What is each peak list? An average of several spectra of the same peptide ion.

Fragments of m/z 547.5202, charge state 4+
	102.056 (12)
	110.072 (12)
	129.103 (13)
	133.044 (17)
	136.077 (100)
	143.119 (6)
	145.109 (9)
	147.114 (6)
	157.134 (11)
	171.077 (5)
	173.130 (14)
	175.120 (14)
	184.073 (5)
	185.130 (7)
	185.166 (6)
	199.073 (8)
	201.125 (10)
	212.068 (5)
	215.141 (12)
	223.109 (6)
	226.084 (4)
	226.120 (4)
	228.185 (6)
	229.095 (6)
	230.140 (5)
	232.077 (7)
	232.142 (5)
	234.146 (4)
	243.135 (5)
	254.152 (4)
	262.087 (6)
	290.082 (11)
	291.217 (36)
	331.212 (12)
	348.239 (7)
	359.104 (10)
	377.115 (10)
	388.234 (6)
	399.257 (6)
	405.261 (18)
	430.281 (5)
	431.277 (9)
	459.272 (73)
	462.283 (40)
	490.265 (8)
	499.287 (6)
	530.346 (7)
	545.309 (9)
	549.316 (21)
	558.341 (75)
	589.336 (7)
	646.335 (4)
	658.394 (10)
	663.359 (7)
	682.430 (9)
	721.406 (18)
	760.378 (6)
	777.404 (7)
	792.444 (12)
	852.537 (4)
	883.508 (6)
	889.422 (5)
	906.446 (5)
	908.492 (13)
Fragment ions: y1 +K(+144.10) at 291.217 | y2 +N at 405.261 | y3 +G at 462.283 | y4 +S at 549.316 | y5 +N at 663.359 | y6 +N at 777.404 | y7 +E at 906.446 | b1 +(+144.10)-S at 232.142 | b2 +V at 331.212 | b3 +Q at 459.272 | b4 +V at 558.341 | b5 +Y at 721.406 | b6 +A at 792.444 | y2-NH3 at 388.234 | y5-NH3 at 646.335 | y6-NH3 at 760.378 | y7-NH3 at 889.422 | a3 at 431.277 | a4 at 530.346 | int. SL-CO at 173.130 | int. SL at 201.125 | int. LE-CO at 215.141 | int. NN at 229.095 | int. AC(+57.02) at 232.077 | int. LE at 243.135 | int. C(+57.02)E-CO at 262.087 | int. C(+57.02)E at 290.082 | int. C(+57.02)ES-H2O at 359.104 | int. C(+57.02)ES at 377.115 | int. VQVY at 490.265 | imm. E at 102.056 | imm. C(cam) at 133.044 | imm. Y at 136.077 | cleaved tag at 145.109
Best hit: (+144.10)-SVQVYAC(+57.02)ESLENNSGNK(+144.10)
Match confidence: very strong, 99%
Modified residues: an iTRAQ 4-plex tag on the N-terminus, carbamidomethylation on C7 and an iTRAQ 4-plex tag on K17 | Elemental formula: C85[13C]6H147N25[15N]2O33S

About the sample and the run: The sample is from Plasmodium falciparum. The fragmentation method was HCD.